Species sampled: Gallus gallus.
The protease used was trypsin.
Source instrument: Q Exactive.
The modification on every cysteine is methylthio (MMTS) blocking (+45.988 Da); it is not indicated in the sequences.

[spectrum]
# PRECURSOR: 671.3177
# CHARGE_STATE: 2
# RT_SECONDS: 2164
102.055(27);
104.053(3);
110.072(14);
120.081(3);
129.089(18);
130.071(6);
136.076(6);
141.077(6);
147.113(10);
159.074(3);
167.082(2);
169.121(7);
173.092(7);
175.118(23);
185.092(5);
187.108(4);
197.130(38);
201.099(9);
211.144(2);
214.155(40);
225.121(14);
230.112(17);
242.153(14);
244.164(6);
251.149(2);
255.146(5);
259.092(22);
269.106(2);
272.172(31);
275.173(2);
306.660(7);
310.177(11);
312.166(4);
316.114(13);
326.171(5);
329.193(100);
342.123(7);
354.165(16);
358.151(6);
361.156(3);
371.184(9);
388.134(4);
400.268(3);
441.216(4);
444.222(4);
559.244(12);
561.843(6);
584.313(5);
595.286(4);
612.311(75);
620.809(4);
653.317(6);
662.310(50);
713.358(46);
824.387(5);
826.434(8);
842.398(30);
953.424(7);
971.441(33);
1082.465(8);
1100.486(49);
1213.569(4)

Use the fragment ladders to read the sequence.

With a charge of 2+, the precursor at m/z 671.3177 amounts to 1340.621 Da as a neutral molecule.

y ladder as read from the C-terminus, with water plus a proton (19.018) as the base:
y1 175.118: +156.100 = R
y2 272.172: +97.054 = P
y3 329.193: +57.021 = G
y4 444.222: +115.029 = D
y6 612.311: +168.089 = possibly A + P
y7 713.358: +101.047 = T
y8 842.398: +129.040 = E
y9 971.441: +129.043 = E
y10 1100.486: +129.045 = E
y11 1213.569: +113.083 = L/I
Step from the final y ion to the whole peptide (MH+): 128.06 = Q

Reading, N- to C-terminus: QLEEET<gap 168.089>DGPR (unresolved stretches are given as masses). I and L are not distinguished.

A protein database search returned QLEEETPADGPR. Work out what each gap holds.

PA weighs 168.090, for the gap of 168.089.
Calculated mass 1340.621 Da; observed 1340.621 Da.

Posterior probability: 99%
Assigned peaks: 102.055 is imm E | 175.118 is y1 | 214.155 is a2 | 225.121 is b2-NH3 | 242.153 is b2 | 255.146 is y2-NH3 | 259.092 is int EE | 272.172 is y2 | 306.660 is y6++ | 312.166 is y3-NH3 | 329.193 is y3 | 354.165 is b3-NH3 | 388.134 is int EEE | 444.222 is y4 | 595.286 is y6-NH3 | 612.311 is y6 | 662.310 is precursor-H2O++ | 713.358 is y7 | 824.387 is y8-H2O | 842.398 is y8 | 953.424 is y9-H2O | 971.441 is y9 | 1082.465 is y10-H2O | 1100.486 is y10 | 1213.569 is y11